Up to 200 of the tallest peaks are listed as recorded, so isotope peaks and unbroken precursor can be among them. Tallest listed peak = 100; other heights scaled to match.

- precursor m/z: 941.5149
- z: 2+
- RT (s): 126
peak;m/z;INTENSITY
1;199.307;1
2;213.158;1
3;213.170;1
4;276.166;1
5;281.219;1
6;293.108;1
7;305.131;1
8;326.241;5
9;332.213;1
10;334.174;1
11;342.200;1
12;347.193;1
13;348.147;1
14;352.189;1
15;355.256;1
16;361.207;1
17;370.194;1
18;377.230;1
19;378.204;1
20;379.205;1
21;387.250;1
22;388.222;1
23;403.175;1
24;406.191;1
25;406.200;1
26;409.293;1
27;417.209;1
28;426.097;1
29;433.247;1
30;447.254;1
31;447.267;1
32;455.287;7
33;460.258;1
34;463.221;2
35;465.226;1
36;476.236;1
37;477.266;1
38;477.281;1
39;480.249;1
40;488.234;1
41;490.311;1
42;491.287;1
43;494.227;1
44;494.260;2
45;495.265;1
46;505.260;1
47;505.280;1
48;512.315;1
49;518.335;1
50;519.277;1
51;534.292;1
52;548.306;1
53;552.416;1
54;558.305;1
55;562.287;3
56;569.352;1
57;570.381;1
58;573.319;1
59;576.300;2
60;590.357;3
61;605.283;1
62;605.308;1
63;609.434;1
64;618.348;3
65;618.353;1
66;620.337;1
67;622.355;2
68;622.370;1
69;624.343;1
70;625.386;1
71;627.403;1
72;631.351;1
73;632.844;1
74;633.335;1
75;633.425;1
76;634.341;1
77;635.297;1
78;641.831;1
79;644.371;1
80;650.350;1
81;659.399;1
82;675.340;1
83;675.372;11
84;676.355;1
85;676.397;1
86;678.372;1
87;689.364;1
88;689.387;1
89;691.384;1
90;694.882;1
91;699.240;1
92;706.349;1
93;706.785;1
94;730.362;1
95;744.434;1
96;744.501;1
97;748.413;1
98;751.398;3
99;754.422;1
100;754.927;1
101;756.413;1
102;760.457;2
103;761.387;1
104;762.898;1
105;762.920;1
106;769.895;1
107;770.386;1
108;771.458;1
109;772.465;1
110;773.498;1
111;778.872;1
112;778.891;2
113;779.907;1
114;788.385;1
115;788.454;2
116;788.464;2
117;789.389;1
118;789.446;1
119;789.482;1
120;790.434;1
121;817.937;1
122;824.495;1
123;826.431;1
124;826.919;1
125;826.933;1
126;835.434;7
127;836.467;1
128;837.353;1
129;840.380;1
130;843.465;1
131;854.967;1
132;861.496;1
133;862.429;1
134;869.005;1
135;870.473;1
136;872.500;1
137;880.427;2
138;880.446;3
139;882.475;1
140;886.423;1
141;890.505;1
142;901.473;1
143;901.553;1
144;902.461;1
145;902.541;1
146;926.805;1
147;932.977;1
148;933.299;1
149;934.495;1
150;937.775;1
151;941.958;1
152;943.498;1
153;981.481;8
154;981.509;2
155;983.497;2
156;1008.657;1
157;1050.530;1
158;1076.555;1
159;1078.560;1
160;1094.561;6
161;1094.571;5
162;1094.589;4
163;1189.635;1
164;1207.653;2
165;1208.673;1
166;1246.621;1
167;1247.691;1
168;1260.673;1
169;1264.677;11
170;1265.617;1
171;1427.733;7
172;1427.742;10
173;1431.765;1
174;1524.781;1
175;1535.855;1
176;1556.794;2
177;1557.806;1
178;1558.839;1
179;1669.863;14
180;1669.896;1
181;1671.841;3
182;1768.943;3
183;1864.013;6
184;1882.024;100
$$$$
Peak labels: 347.193 y3 +AEK, 494.260 y4 +F, 622.355 y5 +K, 751.398 y6 +E, 880.446 y7 +E, 981.481 y8 +T, 1094.571 y9 +I, 1207.653 y10 +I, 1264.677 y11 +G, 632.844 y11^2+, 1427.742 y12 +Y, 1556.794 y13 +E, 778.891 y13^2+, 1669.863 y14 +I, 835.434 y14^2+, 1768.943 y15 +V, 213.158 b2 +IV, 326.241 b3 +I, 455.287 b4 +E, 618.348 b5 +Y, 675.372 b6 +G, 788.454 b7 +I, 1260.673 b11, 694.882 b12^2+ +K, 1535.855 b13 +F, 862.429 y7-18, 1076.555 y9-18, 1189.635 y10-18, 769.895 y13-18^2+, 770.386 y13-17^2+, 826.431 y14-18^2+, 826.919 y14-17^2+, 590.357 a5, 760.457 a7, 1882.024 precursor, 334.174 int(YGI), 342.200 int(VIE), 406.200 int(IEY), 463.221 int(IEYG), 488.234 int(TEEK), 495.265 y4 iso1, 826.933 y14-18^2+ iso1, 1557.806 y13 iso1
Top hit: IVIEYGIITEEKFAEK (prob. 99%)
Elemental formula: C88H140N18O27; Calculated mass: 1881.0135 Da; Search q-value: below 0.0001; Measured neutral mass: 1881.015 Da

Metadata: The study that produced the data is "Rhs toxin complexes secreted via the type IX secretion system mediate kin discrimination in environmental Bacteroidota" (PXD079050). organism=Chryseobacterium nematophagum. Protease for the digest: trypsin. The experiment used timsTOF HT as its mass spectrometer.